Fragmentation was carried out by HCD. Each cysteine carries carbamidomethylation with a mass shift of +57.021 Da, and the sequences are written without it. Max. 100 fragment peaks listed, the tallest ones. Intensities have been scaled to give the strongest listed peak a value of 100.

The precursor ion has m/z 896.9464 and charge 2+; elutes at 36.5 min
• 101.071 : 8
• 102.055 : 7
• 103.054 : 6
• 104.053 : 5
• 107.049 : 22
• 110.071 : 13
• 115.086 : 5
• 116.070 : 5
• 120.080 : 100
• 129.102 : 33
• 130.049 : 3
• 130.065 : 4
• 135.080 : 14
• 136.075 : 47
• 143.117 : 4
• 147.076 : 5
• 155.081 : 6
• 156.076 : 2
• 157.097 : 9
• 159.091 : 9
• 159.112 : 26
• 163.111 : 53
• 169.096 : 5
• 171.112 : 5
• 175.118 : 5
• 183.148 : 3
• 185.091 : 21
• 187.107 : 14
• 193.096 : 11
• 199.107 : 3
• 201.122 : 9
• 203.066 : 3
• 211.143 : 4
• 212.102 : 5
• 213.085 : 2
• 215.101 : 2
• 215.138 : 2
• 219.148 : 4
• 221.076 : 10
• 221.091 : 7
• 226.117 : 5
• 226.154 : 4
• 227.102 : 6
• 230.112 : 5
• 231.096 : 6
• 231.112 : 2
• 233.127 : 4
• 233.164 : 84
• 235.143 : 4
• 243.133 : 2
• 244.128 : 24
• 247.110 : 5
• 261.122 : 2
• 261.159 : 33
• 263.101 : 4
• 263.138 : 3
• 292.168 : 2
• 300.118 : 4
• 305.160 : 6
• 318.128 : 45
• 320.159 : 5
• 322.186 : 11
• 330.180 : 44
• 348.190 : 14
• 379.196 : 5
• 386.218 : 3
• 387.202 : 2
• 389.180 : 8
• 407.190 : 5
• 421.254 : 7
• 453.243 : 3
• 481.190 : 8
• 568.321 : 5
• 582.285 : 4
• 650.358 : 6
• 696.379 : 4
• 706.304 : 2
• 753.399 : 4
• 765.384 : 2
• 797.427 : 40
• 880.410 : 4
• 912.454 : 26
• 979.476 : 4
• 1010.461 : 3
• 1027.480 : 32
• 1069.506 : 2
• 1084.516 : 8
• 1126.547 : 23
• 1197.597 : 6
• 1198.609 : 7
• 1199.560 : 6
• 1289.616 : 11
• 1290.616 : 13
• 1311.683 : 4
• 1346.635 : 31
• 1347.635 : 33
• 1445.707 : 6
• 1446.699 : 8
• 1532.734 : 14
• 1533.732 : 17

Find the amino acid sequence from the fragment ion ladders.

Precursor m/z 896.9464, charge 2+, neutral mass 1791.878 Da.

y ions in order from the C-terminus, measured from water plus a proton (19.018):
y2 322.186: +303.168 = a gap that fits F + R (order open)
y3 421.254: +99.068 = V
y4 568.321: +147.067 = F
y5 696.379: +128.058 = Q
y6 797.427: +101.048 = T
y7 912.454: +115.027 = D
y8 1027.480: +115.026 = D
y9 1126.547: +99.067 = V
y10 1289.616: +163.069 = Y
y11 1346.635: +57.019 = G
y12 1445.707: +99.072 = V
y13 1532.734: +87.027 = S
Spacing between the final y ion and MH+: 260.15 = a gap that fits F + L/I (order open)

b series, read from the N-terminus, beginning at a proton (1.007):
b2 261.159: +260.152 = a gap that fits F + L/I (order open)
b3 348.190: +87.031 = S

The steps fix (260.152 Da)SVGYVDDTQFV(303.168 Da), where a mass stands for residues that they leave open.

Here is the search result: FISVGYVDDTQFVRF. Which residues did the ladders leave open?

260.152 = FI (calculated 260.152)
303.168 = RF (calculated 303.170)
Calculated mass 1791.883 Da; observed 1791.878 Da.

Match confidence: 99%
Ion assignments: 322.186 -> y2, 421.254 -> y3, 568.321 -> y4, 696.379 -> y5, 797.427 -> y6, 912.454 -> y7, 1027.480 -> y8, 1126.547 -> y9, 1289.616 -> y10, 1346.635 -> y11, 1445.707 -> y12, 1532.734 -> y13, 261.159 -> b2, 348.190 -> b3, 305.160 -> y2-NH3, 1010.461 -> y8-NH3, 330.180 -> b3-H2O, 233.164 -> a2, 129.102 -> int(VG-CO), 157.097 -> int(VG), 159.112 -> int(SV-CO), 169.096 -> int(SV-H2O), 187.107 -> int(SV), 193.096 -> int(GY-CO), 201.122 -> int(IS), 212.102 -> int(TQ-H2O), 215.101 -> int(VD), 221.091 -> int(GY), 226.117 -> int(SVG-H2O), 230.112 -> int(TQ), 235.143 -> int(YV-CO), 244.128 -> int(SVG), 263.138 -> int(YV), 320.159 -> int(VGY), 407.190 -> int(SVGY), 101.071 -> imm(Q), 120.080 -> imm(F), 136.075 -> imm(Y), 1290.616 -> y10 iso1, 1347.635 -> y11 iso1, 1446.699 -> y12 iso1, 1533.732 -> y13 iso1